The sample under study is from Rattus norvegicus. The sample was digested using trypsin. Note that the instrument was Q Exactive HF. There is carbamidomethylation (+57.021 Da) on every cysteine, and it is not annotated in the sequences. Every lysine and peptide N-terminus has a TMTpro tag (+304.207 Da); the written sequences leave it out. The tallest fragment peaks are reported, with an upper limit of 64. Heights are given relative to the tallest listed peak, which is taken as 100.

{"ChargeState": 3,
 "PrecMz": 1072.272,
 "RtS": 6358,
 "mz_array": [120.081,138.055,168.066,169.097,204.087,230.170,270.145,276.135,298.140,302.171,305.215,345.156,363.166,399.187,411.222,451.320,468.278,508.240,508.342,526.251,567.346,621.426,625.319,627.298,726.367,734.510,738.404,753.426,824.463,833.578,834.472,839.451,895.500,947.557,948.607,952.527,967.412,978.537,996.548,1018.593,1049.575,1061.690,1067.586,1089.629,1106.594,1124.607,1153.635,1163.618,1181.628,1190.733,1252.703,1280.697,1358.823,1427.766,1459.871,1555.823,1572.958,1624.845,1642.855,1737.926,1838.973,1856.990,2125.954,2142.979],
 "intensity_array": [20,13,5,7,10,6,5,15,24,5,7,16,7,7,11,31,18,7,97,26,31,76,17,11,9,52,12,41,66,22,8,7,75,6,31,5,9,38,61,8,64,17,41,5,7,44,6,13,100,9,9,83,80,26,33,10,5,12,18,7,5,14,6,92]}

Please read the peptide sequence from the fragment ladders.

Taking the precursor at m/z 1072.272 with its charge of 3+, we get a neutral mass of 3213.794 Da.

y ions in order from the C-terminus, measured from water plus a proton (19.018):
y1 451.320: +432.302 = K(+304.21)
y2 508.342: +57.022 = G
y3 621.426: +113.084 = L/I
y4 734.510: +113.084 = L/I
y5 833.578: +99.068 = V
y6 948.607: +115.029 = D
y7 1061.690: +113.083 = L/I
y8 1190.733: +129.043 = E
y10 1358.823: +168.090 = a gap consistent with A + P
y11 1459.871: +101.048 = T
y12 1572.958: +113.087 = L/I
Gap from the last y ion to MH+: 1641.84 = a stretch that the mass alone does not identify

b series, read from the N-terminus, beginning at a proton (1.007):
b1 468.278: +467.271 = Y with the terminal +304.21
b2 567.346: +99.068 = V
b3 753.426: +186.080 = W
b4 824.463: +71.037 = A
b5 895.500: +71.037 = A
b6 996.548: +101.048 = T
b7 1067.586: +71.038 = A
b8 1124.607: +57.021 = G
b9 1181.628: +57.021 = G
b10 1280.697: +99.069 = V
b11 1427.766: +147.069 = F
b12 1555.823: +128.057 = Q
b13 1642.855: +87.032 = S
b15 1856.990: +214.135 = a gap consistent with L/I + T

Sequence with mass gaps: YVWAATAGGVFQSLT[168.090]ELDVLLGK. Mass does not tell L from I, so L stands for either.

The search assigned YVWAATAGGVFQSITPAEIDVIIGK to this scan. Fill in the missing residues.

PA weighs 168.090, for the gap of 168.090.
Calculated mass 3213.793 Da; observed 3213.794 Da.

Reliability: 0.99
Fragment matches:
mz,ion
451.320,y1
508.342,y2
621.426,y3
734.510,y4
833.578,y5
948.607,y6
1061.690,y7
1190.733,y8
1358.823,y10
1459.871,y11
1572.958,y12
468.278,b1
567.346,b2
753.426,b3
824.463,b4
895.500,b5
996.548,b6
1067.586,b7
1124.607,b8
1181.628,b9
1280.697,b10
1427.766,b11
1555.823,b12
1642.855,b13
1856.990,b15
978.537,b6-H2O
1049.575,b7-H2O
1106.594,b8-H2O
1163.618,b9-H2O
1624.845,b13-H2O
1737.926,b14-H2O
1838.973,b15-H2O
1153.635,a9
1252.703,a10
169.097,int PA
270.145,int TPA
276.135,int FQ
298.140,int PAE
302.171,int SIT
345.156,int FQS-H2O
363.166,int FQS
399.187,int TPAE
411.222,int PAEI
526.251,int PAEID
625.319,int PAEIDV
120.081,F immonium
305.215,intact tag